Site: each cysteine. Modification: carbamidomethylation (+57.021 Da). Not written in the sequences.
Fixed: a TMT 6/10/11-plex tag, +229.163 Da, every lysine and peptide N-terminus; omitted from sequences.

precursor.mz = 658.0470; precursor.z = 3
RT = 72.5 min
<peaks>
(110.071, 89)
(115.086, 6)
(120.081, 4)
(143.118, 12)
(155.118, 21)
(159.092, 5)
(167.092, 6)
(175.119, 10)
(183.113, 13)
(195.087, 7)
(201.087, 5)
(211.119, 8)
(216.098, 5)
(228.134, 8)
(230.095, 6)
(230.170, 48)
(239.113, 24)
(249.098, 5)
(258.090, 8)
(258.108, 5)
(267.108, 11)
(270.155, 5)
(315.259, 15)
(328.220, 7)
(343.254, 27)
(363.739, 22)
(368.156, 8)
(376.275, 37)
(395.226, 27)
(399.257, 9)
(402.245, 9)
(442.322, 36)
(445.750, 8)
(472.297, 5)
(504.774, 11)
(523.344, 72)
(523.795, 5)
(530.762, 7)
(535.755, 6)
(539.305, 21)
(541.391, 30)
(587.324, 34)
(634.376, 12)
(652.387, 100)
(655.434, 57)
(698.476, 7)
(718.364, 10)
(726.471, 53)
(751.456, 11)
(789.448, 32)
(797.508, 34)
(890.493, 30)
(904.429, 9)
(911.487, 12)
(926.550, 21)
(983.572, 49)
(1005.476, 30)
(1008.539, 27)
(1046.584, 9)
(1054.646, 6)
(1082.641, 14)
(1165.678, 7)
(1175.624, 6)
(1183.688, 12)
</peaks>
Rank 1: IVVNAAEGVTHEFK
Match confidence: 99%
Alternative assignments: none in contention
Elemental formula: C84[13C]8H148N20[15N]2O25; Calculated mass: 1971.1195 Da; Share of listed intensity explained: 73%; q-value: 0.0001; From protein: Apolipophorins (apolpp, Q9V496); Location: 2610-2623; Species: Drosophila melanogaster; Observed mass: 1971.119 Da
Fragment assignments: 376.275 y1 | 523.344 y2 | 652.387 y3 | 789.448 y4 | 395.226 y4(2+) | 890.493 y5 | 445.750 y5(2+) | 1046.584 y7 | 523.795 y7(2+) | 1175.624 y8 | 343.254 b1 | 442.322 b2 | 541.391 b3 | 655.434 b4 | 726.471 b5 | 797.508 b6 | 926.550 b7 | 983.572 b8 | 1082.641 b9 | 1183.688 b10 | 634.376 y3-H2O | 1165.678 b10-H2O | 315.259 a1 | 698.476 a5 | 1054.646 a9 | 201.087 internal AE | 211.119 internal TH-CO | 239.113 internal TH | 249.098 internal HE-H2O | 258.108 internal AEG | 267.108 internal HE | 368.156 internal THE | 110.071 Imm-H | 120.081 Imm-F | 230.170 intact tag

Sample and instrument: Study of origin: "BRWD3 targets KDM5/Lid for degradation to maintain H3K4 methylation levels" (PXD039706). The biological source of the sample is Drosophila melanogaster. 18-24 h embryos lysed in NP40 buffer; anti-HA magnetic bead IP; methanol/chloroform precipitation, trypsin digestion, TMT10plex labelling, pooled; MudPIT (C18/SCX) nanoLC-MS/MS with data-dependent HCD on Orbitrap. Experimental condition: material: embryos; time: 18-24 h after egg laying; extract: anti-HA immunoprecipitation; mixed conditions: BRWD3-HA IP and Oregon-R control IP, 3 replicates each. Peptides were generated by digestion with trypsin. Mass spectrometer: Orbitrap Fusion. Fragmentation method: HCD.